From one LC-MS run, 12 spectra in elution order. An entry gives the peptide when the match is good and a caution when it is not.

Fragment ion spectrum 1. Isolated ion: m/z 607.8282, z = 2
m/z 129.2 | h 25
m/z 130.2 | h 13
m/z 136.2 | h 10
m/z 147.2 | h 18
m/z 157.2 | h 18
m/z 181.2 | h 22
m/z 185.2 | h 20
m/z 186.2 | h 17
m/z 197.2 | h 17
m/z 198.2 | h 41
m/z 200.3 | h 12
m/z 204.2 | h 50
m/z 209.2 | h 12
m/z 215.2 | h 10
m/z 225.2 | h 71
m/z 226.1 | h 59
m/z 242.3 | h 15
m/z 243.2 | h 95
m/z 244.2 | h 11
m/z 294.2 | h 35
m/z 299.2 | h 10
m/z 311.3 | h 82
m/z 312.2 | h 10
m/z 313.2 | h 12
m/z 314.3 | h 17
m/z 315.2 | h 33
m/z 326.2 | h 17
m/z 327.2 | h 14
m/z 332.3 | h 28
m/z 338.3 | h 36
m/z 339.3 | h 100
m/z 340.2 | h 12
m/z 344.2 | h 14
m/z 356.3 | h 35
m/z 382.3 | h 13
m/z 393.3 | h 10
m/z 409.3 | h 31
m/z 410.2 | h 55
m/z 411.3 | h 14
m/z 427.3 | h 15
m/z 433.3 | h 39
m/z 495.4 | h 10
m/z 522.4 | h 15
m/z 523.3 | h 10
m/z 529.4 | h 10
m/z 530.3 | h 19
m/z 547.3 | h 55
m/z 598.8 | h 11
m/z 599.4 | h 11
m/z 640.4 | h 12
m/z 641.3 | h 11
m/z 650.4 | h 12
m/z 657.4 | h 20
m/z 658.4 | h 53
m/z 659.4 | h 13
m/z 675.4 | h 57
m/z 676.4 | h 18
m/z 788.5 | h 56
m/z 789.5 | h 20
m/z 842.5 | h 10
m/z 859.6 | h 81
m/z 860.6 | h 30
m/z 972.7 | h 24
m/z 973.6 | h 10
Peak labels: 147.2 [y1 +K], 204.2 [y2 +G], 332.3 [y3 +Q], 433.3 [y4 +T], 547.3 [y5 +N], 675.4 [y6 +Q], 788.5 [y7 +I], 859.6 [y8 +A], 972.7 [y9 +I], 243.2 [b2 +QN], 356.3 [b3 +I], 427.3 [b4 +A], 129.2 [y1-H2O], 314.3 [y3-H2O], 529.4 [y5-H2O], 530.3 [y5-NH3], 657.4 [y6-H2O], 842.5 [y8-NH3], 225.2 [b2-H2O], 339.3 [b3-NH3], 409.3 [b4-H2O], 410.2 [b4-NH3], 522.4 [b5-H2O], 650.4 [b6-H2O], 215.2 [a2], 338.3 [b3-H2O or y6++], 598.8 [parent-H2O++], 411.3 [b4-NH3 isotope], 676.4 [y6 isotope], 789.5 [y7 isotope], 860.6 [y8 isotope], 973.6 [y9 isotope]
Call: QNIAIQNTQGK, probability 0.99
Protein match: Hexamerin 110 (Hex110, A0A7M6UMR7)
Neutral mass: 1213.642 Da

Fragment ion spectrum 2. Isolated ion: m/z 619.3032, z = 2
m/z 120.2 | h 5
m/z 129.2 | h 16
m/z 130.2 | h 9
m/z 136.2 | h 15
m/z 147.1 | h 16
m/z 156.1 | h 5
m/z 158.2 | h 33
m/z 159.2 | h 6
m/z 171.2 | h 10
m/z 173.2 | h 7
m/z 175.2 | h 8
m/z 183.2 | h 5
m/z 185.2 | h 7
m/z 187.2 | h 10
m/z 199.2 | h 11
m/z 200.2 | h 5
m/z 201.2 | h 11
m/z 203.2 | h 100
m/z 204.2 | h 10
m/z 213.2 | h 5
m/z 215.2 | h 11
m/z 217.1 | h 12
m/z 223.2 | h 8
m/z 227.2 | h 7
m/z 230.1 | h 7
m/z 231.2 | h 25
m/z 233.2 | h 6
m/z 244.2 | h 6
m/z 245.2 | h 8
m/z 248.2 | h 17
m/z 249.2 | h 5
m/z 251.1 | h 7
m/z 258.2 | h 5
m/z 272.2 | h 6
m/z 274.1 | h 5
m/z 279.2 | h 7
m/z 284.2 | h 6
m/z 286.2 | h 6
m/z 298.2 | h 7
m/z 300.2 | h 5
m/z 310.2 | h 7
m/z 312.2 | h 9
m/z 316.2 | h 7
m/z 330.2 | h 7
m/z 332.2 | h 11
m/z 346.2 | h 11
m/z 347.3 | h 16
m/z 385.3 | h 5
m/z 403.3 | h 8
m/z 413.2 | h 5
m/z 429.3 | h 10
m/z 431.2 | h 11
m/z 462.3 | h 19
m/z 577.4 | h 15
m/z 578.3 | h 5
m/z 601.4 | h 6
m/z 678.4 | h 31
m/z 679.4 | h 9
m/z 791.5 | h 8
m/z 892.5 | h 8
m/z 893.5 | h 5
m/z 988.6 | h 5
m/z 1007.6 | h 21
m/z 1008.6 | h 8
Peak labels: 147.1 [y1 +K], 248.2 [y2 +T], 347.3 [y3 +V], 462.3 [y4 +D], 577.4 [y5 +N[+0.9840]], 678.4 [y6 +T], 791.5 [y7 +I], 892.5 [y8 +T], 1007.6 [y9 +D], 231.2 [b2 +MV], 346.2 [b3 +D], 129.2 [y1-H2O], 230.1 [y2-H2O], 330.2 [y3-NH3], 213.2 [b2-H2O], 429.3 [b4-H2O], 203.2 [a2], 578.3 [y5 isotope], 679.4 [y6 isotope], 893.5 [y8 isotope], 1008.6 [y9 isotope]
Call: MVDTITN[+0.9840]DVTK, probability 0.99
Protein match: Small ribosomal subunit protein eS1 (413296, A0A7M7LNL6)
Neutral mass: 1236.592 Da

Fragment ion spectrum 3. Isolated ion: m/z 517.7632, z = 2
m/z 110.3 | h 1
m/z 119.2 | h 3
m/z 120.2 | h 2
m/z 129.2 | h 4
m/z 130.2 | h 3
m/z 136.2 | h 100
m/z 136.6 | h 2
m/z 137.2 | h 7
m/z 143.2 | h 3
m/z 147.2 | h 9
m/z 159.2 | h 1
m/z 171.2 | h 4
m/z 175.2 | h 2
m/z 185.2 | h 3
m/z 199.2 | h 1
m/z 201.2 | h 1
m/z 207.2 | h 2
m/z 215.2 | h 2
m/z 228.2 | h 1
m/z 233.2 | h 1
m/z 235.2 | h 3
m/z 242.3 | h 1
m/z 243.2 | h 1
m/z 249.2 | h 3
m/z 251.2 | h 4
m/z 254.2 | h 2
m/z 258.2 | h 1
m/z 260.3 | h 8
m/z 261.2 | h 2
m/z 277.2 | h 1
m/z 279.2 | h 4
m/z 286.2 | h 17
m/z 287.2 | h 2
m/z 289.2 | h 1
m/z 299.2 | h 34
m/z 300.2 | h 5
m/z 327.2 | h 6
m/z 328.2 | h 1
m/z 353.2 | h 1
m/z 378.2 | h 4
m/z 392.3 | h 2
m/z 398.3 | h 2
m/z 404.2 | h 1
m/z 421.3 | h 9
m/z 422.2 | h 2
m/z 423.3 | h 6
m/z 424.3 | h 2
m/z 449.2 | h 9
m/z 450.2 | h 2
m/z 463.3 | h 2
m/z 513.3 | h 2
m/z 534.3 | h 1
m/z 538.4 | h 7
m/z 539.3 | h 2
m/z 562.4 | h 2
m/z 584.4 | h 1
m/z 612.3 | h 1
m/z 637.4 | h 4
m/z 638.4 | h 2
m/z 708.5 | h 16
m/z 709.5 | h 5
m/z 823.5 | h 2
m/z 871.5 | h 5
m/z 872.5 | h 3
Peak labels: 147.2 [y1 +K], 260.3 [y2 +I], 423.3 [y3 +Y], 538.4 [y4 +D], 637.4 [y5 +V], 708.5 [y6 +A], 871.5 [y7 +Y], 327.2 [b2 +YY], 129.2 [y1-H2O], 299.2 [a2], 424.3 [y3 isotope], 539.3 [y4 isotope], 638.4 [y5 isotope], 709.5 [y6 isotope], 872.5 [y7 isotope]
Call: YYAVDYIK, probability 0.99
Protein match: Protein disulfide-isomerase (LOC409911, A0A7M7TFL1)
Neutral mass: 1033.512 Da

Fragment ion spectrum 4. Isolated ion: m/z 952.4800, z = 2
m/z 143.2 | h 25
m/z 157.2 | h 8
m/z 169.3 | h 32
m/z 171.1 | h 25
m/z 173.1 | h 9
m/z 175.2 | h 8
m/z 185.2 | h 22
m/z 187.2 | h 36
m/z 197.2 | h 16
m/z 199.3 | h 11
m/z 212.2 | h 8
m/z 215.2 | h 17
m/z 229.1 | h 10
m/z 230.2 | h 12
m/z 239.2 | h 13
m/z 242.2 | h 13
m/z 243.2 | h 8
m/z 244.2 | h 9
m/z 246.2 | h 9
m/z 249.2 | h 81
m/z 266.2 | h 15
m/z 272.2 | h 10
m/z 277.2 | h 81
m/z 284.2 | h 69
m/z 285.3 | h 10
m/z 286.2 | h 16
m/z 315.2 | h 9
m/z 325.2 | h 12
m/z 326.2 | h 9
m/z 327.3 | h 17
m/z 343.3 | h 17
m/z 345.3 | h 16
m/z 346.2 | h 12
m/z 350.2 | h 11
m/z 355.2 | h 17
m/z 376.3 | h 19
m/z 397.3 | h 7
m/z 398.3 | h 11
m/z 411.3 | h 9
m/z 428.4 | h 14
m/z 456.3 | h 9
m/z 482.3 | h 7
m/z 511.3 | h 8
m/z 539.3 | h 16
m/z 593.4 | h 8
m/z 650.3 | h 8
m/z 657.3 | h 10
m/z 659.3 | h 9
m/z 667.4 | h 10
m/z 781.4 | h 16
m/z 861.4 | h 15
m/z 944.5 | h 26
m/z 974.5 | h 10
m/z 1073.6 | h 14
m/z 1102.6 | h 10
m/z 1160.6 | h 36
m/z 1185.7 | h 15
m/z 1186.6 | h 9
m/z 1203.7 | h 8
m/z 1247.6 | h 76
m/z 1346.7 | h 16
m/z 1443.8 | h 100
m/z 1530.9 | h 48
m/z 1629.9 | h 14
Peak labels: 246.2 [y2 +LN], 171.1 [b2 +GI], 284.2 [b3 +L], 355.2 [b4 +A], 456.3 [b5 +T], 229.1 [y2-NH3], 266.2 [b3-H2O], 650.3 [b7-H2O], 143.2 [a2], 327.3 [a4], 428.4 [a5]
Call: GILATPDHSHTGELQTLN, probability 0.45; or another sequence or form, probability 0.55
Neutral mass: 1902.945 Da

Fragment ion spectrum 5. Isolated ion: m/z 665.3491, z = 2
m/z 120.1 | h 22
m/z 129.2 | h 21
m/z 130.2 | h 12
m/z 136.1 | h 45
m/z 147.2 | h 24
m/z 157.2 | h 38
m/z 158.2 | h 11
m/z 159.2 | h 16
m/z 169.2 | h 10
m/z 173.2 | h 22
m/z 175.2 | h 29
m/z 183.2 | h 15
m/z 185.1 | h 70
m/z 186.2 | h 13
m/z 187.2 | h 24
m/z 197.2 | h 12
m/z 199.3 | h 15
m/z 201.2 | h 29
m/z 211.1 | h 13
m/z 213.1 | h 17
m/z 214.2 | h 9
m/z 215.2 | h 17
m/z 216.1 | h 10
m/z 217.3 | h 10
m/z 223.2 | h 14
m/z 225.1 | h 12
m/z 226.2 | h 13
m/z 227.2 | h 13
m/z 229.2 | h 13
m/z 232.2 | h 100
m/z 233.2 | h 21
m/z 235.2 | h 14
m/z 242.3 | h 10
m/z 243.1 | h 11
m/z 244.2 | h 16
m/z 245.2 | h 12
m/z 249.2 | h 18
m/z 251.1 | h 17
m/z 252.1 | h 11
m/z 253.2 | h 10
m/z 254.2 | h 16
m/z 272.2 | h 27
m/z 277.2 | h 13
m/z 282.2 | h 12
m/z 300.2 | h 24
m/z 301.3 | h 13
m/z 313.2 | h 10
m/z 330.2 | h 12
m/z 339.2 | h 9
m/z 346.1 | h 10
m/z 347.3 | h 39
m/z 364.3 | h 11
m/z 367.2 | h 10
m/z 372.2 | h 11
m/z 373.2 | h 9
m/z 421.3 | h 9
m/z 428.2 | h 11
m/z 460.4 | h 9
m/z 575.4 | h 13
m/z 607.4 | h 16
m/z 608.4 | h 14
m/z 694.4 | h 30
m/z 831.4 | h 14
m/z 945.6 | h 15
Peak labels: 175.2 [y1 +R], 232.2 [y2 +G], 347.3 [y3 +N[+0.9840]], 460.4 [y4 +I], 607.4 [y5 +F], 694.4 [y6 +S], 831.4 [y7 +H], 945.6 [y8 +N], 185.1 [b2 +AL], 272.2 [b3 +S], 215.2 [y2-NH3], 330.2 [y3-NH3], 254.2 [b3-H2O], 367.2 [b4-H2O], 157.2 [a2], 244.2 [a3], 120.1 [immonium F]
Call: ALSLNHSFIN[+0.9840]GR, probability 0.99
Protein match: Glutamic acid-rich protein-like (LOC113218556, A0A7M7MK91)
Neutral mass: 1328.684 Da

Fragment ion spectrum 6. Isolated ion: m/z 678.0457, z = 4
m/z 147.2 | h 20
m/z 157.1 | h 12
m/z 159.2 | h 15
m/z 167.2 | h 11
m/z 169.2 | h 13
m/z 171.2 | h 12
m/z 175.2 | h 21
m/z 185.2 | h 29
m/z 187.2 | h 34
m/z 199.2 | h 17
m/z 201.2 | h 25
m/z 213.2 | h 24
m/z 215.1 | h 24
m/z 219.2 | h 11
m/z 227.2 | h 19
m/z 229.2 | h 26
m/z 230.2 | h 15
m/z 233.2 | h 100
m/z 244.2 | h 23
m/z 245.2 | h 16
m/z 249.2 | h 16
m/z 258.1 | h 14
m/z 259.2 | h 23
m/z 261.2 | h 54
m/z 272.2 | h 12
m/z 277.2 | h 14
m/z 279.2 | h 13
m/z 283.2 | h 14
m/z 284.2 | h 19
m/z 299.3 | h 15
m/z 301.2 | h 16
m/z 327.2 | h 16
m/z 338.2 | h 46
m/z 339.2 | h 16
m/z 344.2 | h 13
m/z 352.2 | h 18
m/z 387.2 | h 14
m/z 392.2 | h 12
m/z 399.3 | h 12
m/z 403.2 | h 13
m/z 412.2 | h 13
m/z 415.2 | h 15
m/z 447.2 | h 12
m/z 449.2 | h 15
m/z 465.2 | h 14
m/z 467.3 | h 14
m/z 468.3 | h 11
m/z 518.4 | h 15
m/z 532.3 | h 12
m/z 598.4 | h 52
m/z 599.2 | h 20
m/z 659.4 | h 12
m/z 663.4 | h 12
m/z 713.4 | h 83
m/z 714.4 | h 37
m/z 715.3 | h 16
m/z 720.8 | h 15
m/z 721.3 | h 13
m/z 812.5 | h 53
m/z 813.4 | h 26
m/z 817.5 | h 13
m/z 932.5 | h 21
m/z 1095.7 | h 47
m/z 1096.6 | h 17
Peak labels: 175.2 [y1 +R], 338.2 [y2 +Y], 467.3 [y3 +E], 598.4 [y4 +M], 713.4 [y5 +D], 812.5 [y6 +V], 244.2 [b2 +DK], 663.4 [b11++], 720.8 [b12++ +D], 157.1 [y1-H2O], 449.2 [y3-H2O], 714.4 [y5 isotope], 813.4 [y6 isotope]
Call: DKDHDKNDEVEDVEEVVDMEYR with an M+1 precursor, probability 0.85; or another sequence or form, probability 0.15
Protein match: Nucleobindin-2 (LOC408600, A0A7M7III5)
Neutral mass: 2708.154 Da (M+1 peak)

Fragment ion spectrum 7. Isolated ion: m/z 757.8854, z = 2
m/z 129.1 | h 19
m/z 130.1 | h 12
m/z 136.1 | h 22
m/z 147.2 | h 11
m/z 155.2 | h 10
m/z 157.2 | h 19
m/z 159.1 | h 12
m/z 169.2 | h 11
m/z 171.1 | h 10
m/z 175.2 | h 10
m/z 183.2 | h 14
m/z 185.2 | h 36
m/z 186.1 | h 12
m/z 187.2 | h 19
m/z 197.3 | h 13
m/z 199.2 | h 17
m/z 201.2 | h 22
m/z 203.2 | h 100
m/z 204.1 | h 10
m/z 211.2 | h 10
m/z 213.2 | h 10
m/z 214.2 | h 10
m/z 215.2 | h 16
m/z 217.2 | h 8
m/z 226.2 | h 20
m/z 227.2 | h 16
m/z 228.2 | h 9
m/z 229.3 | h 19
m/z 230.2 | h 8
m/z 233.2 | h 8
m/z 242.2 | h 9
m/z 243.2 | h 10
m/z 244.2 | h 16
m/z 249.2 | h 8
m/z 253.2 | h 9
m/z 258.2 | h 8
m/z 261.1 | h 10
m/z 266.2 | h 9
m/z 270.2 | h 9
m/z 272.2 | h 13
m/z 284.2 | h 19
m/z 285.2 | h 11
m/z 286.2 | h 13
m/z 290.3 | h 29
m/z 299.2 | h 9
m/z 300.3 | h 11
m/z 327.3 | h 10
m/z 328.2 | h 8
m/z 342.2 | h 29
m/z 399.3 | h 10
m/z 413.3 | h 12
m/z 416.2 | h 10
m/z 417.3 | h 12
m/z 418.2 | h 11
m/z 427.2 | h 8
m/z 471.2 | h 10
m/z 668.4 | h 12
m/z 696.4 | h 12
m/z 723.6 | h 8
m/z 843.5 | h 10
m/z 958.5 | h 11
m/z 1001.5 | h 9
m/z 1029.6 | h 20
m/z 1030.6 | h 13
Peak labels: 203.2 [y2 +PS], 290.3 [y3 +S], 171.1 [b2 +LG], 284.2 [b3 +I], 696.4 [b6 +FQH], 843.5 [b7 +F], 958.5 [b8 +D], 1029.6 [b9 +A], 185.2 [y2-H2O], 272.2 [y3-H2O], 266.2 [b3-H2O], 413.3 [b4-H2O], 668.4 [a6], 1030.6 [b9 isotope]
Call: LGIFQHFDAPVSPS, probability 0.99
Protein match: Presequence protease, mitochondrial (413657, A0A7M7H675)
Neutral mass: 1513.756 Da

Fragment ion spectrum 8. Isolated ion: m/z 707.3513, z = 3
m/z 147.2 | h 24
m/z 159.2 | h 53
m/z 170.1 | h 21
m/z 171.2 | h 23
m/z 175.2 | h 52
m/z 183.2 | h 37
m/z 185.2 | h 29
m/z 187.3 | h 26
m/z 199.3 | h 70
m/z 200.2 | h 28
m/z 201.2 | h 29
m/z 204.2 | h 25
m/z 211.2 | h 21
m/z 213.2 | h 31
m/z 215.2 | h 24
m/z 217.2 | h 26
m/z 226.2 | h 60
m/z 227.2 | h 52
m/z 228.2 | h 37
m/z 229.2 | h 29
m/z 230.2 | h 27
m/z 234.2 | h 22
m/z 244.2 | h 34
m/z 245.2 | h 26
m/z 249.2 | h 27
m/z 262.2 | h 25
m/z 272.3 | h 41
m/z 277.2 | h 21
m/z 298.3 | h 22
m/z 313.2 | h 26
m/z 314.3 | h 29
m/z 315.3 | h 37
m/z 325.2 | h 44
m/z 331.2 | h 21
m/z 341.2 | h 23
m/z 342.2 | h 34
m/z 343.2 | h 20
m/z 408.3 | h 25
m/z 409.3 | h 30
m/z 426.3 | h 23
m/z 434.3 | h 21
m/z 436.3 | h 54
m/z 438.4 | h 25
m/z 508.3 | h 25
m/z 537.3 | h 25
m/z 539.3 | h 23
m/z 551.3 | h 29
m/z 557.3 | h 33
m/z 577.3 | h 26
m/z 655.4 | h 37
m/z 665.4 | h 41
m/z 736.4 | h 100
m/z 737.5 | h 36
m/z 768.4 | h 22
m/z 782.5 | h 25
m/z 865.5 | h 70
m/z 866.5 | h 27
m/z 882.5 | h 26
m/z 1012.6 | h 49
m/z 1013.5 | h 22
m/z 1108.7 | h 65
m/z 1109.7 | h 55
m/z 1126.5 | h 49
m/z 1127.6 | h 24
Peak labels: 175.2 [y1 +R], 436.3 [y3 +FN], 551.3 [y4 +D], 665.4 [y5 +N], 736.4 [y6 +A], 865.5 [y7 +E], 1012.6 [y8 +F], 1126.5 [y9 +N], 342.2 [b3 +LLD], 557.3 [b5 +NT], 1108.7 [b10], 438.4 [b4-H2O], 539.3 [b5-H2O], 199.3 [a2], 314.3 [a3], 782.5 [b7 or y13++], 737.5 [y6 isotope], 866.5 [y7 isotope], 1013.5 [y8 isotope], 1109.7 [b10 isotope], 1127.6 [y9 isotope]
Call: LLDNTPQVLNFEANDFNR, probability 0.99
Protein match: Apolipophorins (LOC408961, A0A7M7SQ18)
Neutral mass: 2119.032 Da

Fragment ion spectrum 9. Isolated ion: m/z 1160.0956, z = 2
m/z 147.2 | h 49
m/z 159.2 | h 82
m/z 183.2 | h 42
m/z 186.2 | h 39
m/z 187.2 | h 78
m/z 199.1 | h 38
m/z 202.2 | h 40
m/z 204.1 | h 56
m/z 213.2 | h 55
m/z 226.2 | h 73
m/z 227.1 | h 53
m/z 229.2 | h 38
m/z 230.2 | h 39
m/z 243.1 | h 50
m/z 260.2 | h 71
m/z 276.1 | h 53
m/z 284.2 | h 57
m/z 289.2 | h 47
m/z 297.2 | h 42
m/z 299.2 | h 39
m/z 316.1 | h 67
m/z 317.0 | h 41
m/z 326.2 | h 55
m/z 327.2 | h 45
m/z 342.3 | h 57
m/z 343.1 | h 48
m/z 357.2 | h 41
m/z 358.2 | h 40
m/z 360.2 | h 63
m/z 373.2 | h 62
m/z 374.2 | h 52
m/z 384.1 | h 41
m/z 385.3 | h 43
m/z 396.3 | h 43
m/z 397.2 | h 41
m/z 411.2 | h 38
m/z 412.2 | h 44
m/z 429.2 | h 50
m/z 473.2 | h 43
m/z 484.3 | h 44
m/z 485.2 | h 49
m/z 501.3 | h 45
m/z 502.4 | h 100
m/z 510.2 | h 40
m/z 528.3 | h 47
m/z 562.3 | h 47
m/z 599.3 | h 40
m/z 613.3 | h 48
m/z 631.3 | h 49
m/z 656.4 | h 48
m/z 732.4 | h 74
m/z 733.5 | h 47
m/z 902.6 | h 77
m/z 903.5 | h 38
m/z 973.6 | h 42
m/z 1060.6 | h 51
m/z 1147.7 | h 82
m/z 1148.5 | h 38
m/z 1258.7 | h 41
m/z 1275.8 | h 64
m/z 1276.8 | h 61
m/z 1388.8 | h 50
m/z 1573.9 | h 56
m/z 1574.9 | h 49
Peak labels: 147.2 [y1 +K], 260.2 [y2 +L], 373.2 [y3 +L], 502.4 [y4 +E], 631.3 [y5 +E], 732.4 [y6 +T], 902.6 [y8 +GI], 973.6 [y9 +A], 1060.6 [y10 +S], 1147.7 [y11 +S], 1275.8 [y12 +Q], 1388.8 [y13 +I], 1573.9 [y15 +NA], 528.3 [b6-H2O], 599.3 [b7-H2O], 230.2 [a3], 903.5 [y8 isotope], 1148.5 [y11 isotope], 1276.8 [y12 isotope], 1574.9 [y15 isotope]
Call: VASSNSAQNAIQSSAGITEELLK with an M+1 precursor, probability 0.98
Protein match: Coronin (412080, A0A7M7GZA0)
Neutral mass: 2318.177 Da (M+1 peak)

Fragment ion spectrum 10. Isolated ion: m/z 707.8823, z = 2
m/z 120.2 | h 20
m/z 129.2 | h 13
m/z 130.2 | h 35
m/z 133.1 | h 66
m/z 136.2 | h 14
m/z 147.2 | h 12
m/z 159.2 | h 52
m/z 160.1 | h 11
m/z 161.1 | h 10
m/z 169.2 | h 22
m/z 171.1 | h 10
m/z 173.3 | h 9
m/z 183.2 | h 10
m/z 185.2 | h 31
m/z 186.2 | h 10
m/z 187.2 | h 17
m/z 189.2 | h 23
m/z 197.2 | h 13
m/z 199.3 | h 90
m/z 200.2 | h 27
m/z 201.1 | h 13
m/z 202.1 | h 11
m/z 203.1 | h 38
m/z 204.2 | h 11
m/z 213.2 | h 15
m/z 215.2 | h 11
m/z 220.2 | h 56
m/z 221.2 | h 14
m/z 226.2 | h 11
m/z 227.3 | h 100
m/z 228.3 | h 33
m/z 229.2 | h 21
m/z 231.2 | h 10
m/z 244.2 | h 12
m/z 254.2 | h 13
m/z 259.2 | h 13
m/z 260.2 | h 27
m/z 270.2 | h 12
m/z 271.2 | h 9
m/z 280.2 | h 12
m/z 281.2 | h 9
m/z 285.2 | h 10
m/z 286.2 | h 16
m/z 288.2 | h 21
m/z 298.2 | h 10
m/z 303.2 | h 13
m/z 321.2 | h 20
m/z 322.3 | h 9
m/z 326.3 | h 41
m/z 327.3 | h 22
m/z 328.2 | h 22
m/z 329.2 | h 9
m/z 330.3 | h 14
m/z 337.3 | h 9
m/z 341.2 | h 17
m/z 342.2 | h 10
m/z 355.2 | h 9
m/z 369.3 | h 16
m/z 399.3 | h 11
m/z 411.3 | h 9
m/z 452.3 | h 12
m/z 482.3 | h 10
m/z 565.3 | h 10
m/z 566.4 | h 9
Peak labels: 133.1 [y1 +N], 220.2 [y2 +S], 321.2 [y3 +T], 227.3 [b2 +LI], 326.3 [b3 +V], 303.2 [y3-H2O], 199.3 [a2], 298.2 [a3], 159.2 [immonium W]
Call: LIVIDGPVTWTSN, probability 0.55; or another sequence or form, probability 0.45
Neutral mass: 1413.750 Da

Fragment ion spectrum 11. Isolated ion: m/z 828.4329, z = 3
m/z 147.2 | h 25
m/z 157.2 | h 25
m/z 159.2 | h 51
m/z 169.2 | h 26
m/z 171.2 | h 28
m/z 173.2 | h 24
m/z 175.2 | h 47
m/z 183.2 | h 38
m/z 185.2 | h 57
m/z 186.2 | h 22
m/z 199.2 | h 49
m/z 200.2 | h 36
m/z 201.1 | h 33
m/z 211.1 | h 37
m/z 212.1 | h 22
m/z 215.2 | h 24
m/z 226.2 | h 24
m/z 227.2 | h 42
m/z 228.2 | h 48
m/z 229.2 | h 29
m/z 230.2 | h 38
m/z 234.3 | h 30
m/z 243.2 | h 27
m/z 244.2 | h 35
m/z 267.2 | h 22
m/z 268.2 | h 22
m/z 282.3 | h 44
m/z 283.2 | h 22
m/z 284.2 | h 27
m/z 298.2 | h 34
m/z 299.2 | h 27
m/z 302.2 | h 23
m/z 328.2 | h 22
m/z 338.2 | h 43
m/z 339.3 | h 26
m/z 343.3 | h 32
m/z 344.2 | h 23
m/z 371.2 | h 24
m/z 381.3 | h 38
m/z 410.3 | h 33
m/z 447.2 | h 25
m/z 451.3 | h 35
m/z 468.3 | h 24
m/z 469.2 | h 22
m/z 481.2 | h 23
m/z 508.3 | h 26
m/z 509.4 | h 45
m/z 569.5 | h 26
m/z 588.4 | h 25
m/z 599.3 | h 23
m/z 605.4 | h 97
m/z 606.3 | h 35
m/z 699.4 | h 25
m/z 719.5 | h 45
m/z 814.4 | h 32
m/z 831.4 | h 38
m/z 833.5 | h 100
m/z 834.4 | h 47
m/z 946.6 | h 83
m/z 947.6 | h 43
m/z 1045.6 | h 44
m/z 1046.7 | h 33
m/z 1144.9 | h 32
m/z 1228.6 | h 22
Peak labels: 175.2 [y1 +R], 338.2 [y2 +Y], 451.3 [y3 +I], 226.2 [y3++], 508.3 [y4 +G], 605.4 [y5 +P], 719.5 [y6 +N], 833.5 [y7 +N], 946.6 [y8 +L], 1045.6 [y9 +V], 1144.9 [y10 +V], 173.2 [b2 +N[+0.9840]G], 302.2 [b3 +E], 831.4 [b8], 157.2 [y1-H2O], 588.4 [y5-NH3], 284.2 [b3-H2O], 814.4 [b8-NH3], 606.3 [y5 isotope], 834.4 [y7 isotope], 947.6 [y8 isotope], 1046.7 [y9 isotope]
Call: N[+0.9840]GEDSNNVKPLAVVVLNNPGIYR, probability 0.95
Protein match: Translocon-associated protein subunit delta (LOC552227, A0A7M7RBD1)
Neutral mass: 2482.277 Da

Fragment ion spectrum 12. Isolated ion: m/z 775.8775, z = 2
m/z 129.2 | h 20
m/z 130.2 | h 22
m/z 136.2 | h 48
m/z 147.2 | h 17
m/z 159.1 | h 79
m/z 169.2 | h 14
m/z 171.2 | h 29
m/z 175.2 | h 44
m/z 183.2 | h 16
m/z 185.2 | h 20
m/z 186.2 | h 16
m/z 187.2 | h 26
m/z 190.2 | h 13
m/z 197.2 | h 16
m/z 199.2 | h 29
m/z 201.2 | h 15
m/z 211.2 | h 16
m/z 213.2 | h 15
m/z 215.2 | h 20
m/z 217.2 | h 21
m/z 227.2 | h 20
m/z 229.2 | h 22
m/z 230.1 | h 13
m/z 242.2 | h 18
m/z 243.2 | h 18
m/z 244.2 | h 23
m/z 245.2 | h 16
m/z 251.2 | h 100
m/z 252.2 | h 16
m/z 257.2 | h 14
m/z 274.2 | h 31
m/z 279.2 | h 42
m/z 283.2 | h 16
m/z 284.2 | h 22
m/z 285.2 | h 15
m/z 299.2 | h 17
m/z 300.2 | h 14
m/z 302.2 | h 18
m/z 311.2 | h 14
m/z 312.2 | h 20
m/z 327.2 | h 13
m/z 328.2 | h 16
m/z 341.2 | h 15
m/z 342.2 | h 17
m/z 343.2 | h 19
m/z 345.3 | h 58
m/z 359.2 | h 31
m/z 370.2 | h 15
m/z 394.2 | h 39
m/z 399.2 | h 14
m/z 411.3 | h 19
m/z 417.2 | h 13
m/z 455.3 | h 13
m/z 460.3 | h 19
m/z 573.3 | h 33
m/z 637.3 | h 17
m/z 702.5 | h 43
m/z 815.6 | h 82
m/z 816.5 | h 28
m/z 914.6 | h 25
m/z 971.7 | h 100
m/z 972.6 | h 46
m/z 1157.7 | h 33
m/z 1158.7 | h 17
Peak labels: 175.2 [y1 +R], 274.2 [y2 +V], 345.3 [y3 +A], 460.3 [y4 +D], 573.3 [y5 +L], 702.5 [y6 +E], 815.6 [y7 +L], 914.6 [y8 +V], 971.7 [y9 +G], 1157.7 [y10 +W], 279.2 [b2 +DY], 394.2 [b3 +D], 637.3 [b5 +WG], 327.2 [y3-H2O], 251.2 [a2], 136.2 [immonium Y], 159.1 [immonium W], 816.5 [y7 isotope], 972.6 [y9 isotope], 1158.7 [y10 isotope]
Call: DYDWGVLELDAVR, probability 0.99
Protein match: Cytochrome b5-related protein (LOC413264, A0A7M7MLX6)
Neutral mass: 1549.740 Da

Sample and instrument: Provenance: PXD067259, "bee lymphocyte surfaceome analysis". Sampled organism(s): Apis mellifera. Recorded for this sample: material: hemocytes; extract: cell-surface tryptic shaving peptides. The digestion used trypsin. Precursors were fragmented using HCD; instrument: Orbitrap Exploris 240. The fragment scans are low resolution (about ±0.5 m/z).